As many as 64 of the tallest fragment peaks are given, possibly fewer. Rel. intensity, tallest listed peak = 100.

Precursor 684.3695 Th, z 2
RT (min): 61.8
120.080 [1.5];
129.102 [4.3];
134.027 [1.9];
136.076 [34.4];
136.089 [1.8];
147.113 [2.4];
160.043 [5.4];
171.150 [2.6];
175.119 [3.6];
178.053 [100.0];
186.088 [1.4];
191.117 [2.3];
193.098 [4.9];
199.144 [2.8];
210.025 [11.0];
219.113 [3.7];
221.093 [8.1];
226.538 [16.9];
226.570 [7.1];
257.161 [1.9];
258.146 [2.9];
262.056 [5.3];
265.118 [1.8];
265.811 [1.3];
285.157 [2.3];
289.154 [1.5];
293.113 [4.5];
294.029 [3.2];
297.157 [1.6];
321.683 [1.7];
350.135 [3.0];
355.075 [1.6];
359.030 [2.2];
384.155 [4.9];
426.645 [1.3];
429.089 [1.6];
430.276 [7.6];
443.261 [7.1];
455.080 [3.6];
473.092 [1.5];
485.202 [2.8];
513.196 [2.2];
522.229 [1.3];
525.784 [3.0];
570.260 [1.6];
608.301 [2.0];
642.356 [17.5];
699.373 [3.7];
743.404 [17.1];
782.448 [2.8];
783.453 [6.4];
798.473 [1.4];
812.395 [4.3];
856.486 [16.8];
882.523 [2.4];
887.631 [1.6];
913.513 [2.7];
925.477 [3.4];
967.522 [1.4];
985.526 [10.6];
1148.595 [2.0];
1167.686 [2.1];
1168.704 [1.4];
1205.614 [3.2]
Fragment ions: 120.08 [Imm-F], 129.10 [y1-H2O], 147.11 [y1], 191.12 [a2], 219.11 [b2], 257.16 [y2-H2O], 258.15 [y2-NH3], 443.26 [y4], 525.78 [y9++], 570.26 [b5], 798.47 [y7], 812.40 [b7], 925.48 [b8]
Rank 1: AFVHDEILPAQK (90%)
PTMs: none; Monoisotopic mass: 1366.7245 Da; Matched intensity: 10%; Cleavages seen: 6 of 11; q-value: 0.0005; Protein: Acyl-CoA dehydrogenase NM domain-like protein (FOMPIDRAFT_1022729, S8FX83); Order not shown by the fragments: A1-F2, H4-D5, E6-I7, P9-Q11

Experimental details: Sample source (organism): Fomitopsis pinicola. Proteins were digested with trypsin. The instrument was Orbitrap Exploris 480.